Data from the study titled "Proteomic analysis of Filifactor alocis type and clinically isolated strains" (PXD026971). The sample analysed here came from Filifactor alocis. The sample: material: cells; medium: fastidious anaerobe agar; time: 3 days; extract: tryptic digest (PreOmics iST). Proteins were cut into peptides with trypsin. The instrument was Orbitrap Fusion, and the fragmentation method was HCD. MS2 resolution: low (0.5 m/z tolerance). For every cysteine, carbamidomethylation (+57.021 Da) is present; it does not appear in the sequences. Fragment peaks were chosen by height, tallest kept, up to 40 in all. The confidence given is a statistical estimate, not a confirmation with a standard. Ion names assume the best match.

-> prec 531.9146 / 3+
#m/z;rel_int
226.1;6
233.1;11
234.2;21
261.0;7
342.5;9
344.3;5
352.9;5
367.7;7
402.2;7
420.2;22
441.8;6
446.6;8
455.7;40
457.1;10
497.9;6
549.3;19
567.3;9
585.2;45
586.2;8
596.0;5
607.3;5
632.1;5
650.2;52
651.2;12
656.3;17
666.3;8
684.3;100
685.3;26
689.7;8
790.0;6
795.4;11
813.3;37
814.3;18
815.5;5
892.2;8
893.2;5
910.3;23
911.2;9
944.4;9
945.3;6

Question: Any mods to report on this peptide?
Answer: Nope.

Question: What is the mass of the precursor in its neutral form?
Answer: The m/z less the proton mass (1.00728), all multiplied by 3, is 1592.722 Da.

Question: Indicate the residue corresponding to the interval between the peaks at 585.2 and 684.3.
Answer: The gap is 99.1, which matches valine (V), residue mass 99.1.

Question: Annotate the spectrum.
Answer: y(2) +SK at 234.2, y(4) +GE at 420.2, y(5) +E at 549.3, y(6) +T at 650.2, y(7) +Y at 813.3, y(8) +P at 910.3, y(8)^2 at 455.7, b(2) +KP at 226.1, b(5) +DED at 585.2, b(6) +V at 684.3, b(6)^2 at 342.5, b(8) +PY at 944.4, y(4)-H2O at 402.2, y(7)-H2O at 795.4, b(5)-H2O at 567.3, b(6)-H2O at 666.3, b(11)-H2O^2 at 607.3, a(6) at 656.3, b(5) 13C at 586.2, y(6) 13C at 651.2, b(6) 13C at 685.3, y(7) 13C at 814.3, y(8) 13C at 911.2, b(8) 13C at 945.3

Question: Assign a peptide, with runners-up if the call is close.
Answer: KPDEDVPYTEGESK
Confidence: confident, 99%

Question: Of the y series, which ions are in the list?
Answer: y2, y4, y5, y6, y7 and y8.

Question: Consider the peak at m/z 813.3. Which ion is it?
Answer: You are looking at y(7) at m/z 813.3, which corresponds to the last 7 residues (YTEGESK), charge 1+.